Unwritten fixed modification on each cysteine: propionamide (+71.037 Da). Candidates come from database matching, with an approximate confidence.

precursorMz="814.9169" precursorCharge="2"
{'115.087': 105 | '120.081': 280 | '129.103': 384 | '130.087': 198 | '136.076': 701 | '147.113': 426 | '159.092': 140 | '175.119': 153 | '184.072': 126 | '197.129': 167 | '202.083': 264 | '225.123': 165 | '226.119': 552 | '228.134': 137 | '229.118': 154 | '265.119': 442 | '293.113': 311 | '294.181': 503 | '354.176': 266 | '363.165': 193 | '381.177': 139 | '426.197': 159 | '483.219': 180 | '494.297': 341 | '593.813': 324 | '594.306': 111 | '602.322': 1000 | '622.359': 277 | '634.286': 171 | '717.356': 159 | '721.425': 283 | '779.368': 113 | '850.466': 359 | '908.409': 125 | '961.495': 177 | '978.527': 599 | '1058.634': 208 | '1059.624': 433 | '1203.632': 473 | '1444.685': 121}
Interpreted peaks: F immonium = 120.08 | y1-H2O = 129.10 | y1-NH3 = 130.09 | y1 = 147.11 | internal SN-H2O = 184.07 | a2 = 197.13 | internal SN = 202.08 | b2 = 225.12 | internal PQ = 226.12 | internal VQ = 228.13 | internal EV = 229.12 | y2 = 294.18 | internal PQQ = 354.18 | b4 = 426.20 | internal PQQE = 483.22 | y4 = 494.30 | y10-NH3^2 = 593.81 | y10^2 = 602.32 | y5 = 622.36 | b6-NH3 = 634.29 | y6 = 721.43 | b7 = 779.37 | y7 = 850.47 | b8 = 908.41 | y8-NH3 = 961.50 | y8 = 978.53 | y10 = 1203.63
Proposed peptide: [-17.0265]-QLSNPQQEVQSIFK
Confidence: 0.99
Close rivals: n/a
Molecular formula: C72H113N19O24 | Calculated mass: 1627.8206 Da | Precursor error: -0.8 ppm | Share of listed intensity explained: 72% | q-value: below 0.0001 | Observed mass: 1627.819 Da | Residues whose order the peaks leave open: Q1-L2, S3-N4, P5-Q6, S11-I12

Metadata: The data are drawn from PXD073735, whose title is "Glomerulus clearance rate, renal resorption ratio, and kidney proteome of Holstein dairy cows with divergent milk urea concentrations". Origin (species): Bos taurus. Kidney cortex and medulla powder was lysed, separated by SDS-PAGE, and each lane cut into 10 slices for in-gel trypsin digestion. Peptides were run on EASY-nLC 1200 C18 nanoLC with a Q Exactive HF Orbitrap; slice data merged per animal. Sample details: strain: German Holstein; material: kidney cortex and medulla; medium: total mixed ration, 15% crude protein. Digestion: trypsin. The spectra were recorded on Q Exactive HF.